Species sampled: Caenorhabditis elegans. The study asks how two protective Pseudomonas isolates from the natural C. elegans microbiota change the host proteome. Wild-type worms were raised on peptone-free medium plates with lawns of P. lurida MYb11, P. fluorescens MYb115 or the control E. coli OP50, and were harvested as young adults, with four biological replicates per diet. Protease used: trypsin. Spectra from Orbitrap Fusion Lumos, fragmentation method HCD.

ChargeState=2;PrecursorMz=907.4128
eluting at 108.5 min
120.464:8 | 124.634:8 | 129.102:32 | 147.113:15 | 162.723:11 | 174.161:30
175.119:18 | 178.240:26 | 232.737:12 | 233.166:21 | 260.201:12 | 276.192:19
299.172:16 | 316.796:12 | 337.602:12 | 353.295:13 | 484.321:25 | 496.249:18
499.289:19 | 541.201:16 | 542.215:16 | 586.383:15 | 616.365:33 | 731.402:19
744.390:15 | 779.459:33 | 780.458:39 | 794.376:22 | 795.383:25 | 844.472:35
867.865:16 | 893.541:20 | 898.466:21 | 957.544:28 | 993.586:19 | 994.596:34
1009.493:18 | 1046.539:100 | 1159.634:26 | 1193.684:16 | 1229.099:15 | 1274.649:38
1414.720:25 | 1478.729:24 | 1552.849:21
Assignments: 147.11 y1+ +K, 260.20 y2+ +I, 616.37 y5+ +LEN, 731.40 y6+ +D, 844.47 y7+ +L, 1046.54 y9+ +SD, 1159.63 y10+ +I, 1274.65 y11+ +D, 1478.73 y13+ +GM[Oxidation], 129.10 y1-H2O+
Peptide call: TSM[Oxidation]GM[Oxidation]DISDLDLENIK 0.99
Modified residues: oxidation on M3 and oxidation on M5
Monoisotopic mass: 1812.8121 Da
Mass error: -0.6 ppm
Cleavages seen: 9 of 15
Protein: Nucleolar protein 56 (nol-56, Q21276)
Measured neutral mass: 1812.811 Da
Order not fixed by the main ion series: T1-M3, G4-M5, S8-D9, L12-N14